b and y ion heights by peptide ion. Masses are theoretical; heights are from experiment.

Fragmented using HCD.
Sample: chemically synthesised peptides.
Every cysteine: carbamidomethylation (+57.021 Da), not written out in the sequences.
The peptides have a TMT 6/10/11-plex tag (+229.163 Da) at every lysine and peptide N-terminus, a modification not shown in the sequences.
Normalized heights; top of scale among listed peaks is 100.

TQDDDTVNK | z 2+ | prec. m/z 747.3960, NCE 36
331.218 <24.0> (b(1))
376.276 <54.0> (y(1))
490.319 <29.0> (y(2))
574.303 <77.0> (b(3))
589.387 <21.0> (y(3))
689.330 <57.0> (b(4))
690.435 <87.0> (y(4))
804.357 <100.0> (b(5))
805.462 <46.0> (y(5))
920.489 <53.0> (y(6))
1004.473 <20.0> (b(7))
1118.516 <22.0> (b(8))
1163.574 <18.0> (y(8))

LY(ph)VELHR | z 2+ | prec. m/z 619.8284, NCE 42
175.119 <100.0> (y(1))
312.178 <21.0> (y(2))
343.254 <26.0> (b(1))
425.262 <26.0> (y(3))
532.773 <2.0> (b(6)++)
554.305 <5.0> (y(4))
586.284 <26.0> (b(2))
653.373 <6.0> (y(5))
685.352 <20.0> (b(3))
814.395 <58.0> (b(4))
896.403 <6.0> (y(6))
927.479 <20.0> (b(5))

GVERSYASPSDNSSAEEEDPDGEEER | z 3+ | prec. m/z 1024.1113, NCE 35
175.119 <12.0> (y(1))
287.192 <1.0> (b(1))
304.162 <12.0> (y(2))
336.206 <2.0> (b(4)++)
379.722 <2.0> (b(5)++)
386.260 <2.0> (b(2))
416.178 <2.0> (y(7)++)
433.204 <5.0> (y(3))
496.772 <2.0> (b(7)++)
515.303 <4.0> (b(3))
540.288 <6.0> (b(8)++)
619.268 <48.0> (y(5))
632.330 <3.0> (b(10)++)
671.404 <2.0> (b(4))
689.844 <54.0> (b(11)++)
734.295 <2.0> (y(6))
746.865 <11.0> (b(12)++)
758.436 <1.0> (b(5))
790.381 <8.0> (b(13)++)
831.348 <100.0> (y(7))
833.897 <10.0> (b(14)++)
869.416 <9.0> (b(15)++)
921.499 <1.0> (b(6))
933.937 <16.0> (b(16)++)
946.375 <7.0> (y(8))
992.536 <4.0> (b(7))
998.458 <12.0> (b(17)++)
1062.980 <8.0> (b(18)++)
1075.417 <6.0> (y(9))
1079.568 <8.0> (b(8))
1120.493 <56.0> (b(19)++)
1204.460 <9.0> (y(10))
1226.533 <12.0> (b(21)++)
1333.503 <5.0> (y(11))
1378.680 <6.0> (b(11))
1404.540 <4.0> (y(12))
1491.572 <4.0> (y(13))
1692.647 <4.0> (y(15))

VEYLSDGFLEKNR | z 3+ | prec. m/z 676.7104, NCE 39
175.119 <22.0> (y(1))
289.162 <4.0> (y(2))
323.714 <17.0> (y(3)++)
329.239 <22.0> (b(1))
388.235 <3.0> (y(4)++)
444.777 <5.0> (y(5)++)
458.281 <29.0> (b(2))
518.311 <3.0> (y(6)++)
546.822 <100.0> (y(7)++)
604.335 <3.0> (y(8)++)
621.345 <22.0> (b(3))
646.420 <4.0> (y(3))
647.851 <4.0> (y(9)++)
704.393 <3.0> (y(10)++)
734.429 <10.0> (b(4))
775.462 <3.0> (y(4))
785.925 <7.0> (y(11)++)
821.461 <3.0> (b(5))
850.446 <8.0> (y(12)++)
870.485 <2.0> (b(11)++)
888.546 <2.0> (y(5))
927.506 <8.0> (b(12)++)
936.488 <50.0> (b(6))
993.509 <8.0> (b(7))
1092.636 <4.0> (y(7))
1140.578 <3.0> (b(8))
1294.695 <2.0> (y(9))

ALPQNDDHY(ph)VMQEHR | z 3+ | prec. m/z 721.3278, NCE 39
175.119 <62.0> (y(1))
301.207 <46.0> (b(1))
312.178 <60.0> (y(2))
414.291 <100.0> (b(2))
441.220 <14.0> (y(3))
511.344 <3.0> (b(3))
521.712 <1.0> (y(7)++)
560.783 <48.0> (b(8)++)
569.279 <18.0> (y(4))
590.242 <22.0> (y(8)++)
639.403 <16.0> (b(4))
647.755 <7.0> (y(9)++)
682.298 <43.0> (b(9)++)
705.269 <4.0> (y(10)++)
731.832 <14.0> (b(10)++)
753.446 <7.0> (b(5))
762.290 <2.0> (y(11)++)
797.352 <4.0> (b(11)++)
799.388 <46.0> (y(6))
868.473 <15.0> (b(6))
874.846 <7.0> (y(13)++)
925.903 <2.0> (b(13)++)
983.500 <34.0> (b(7))
1042.418 <22.0> (y(7))
1179.477 <4.0> (y(8))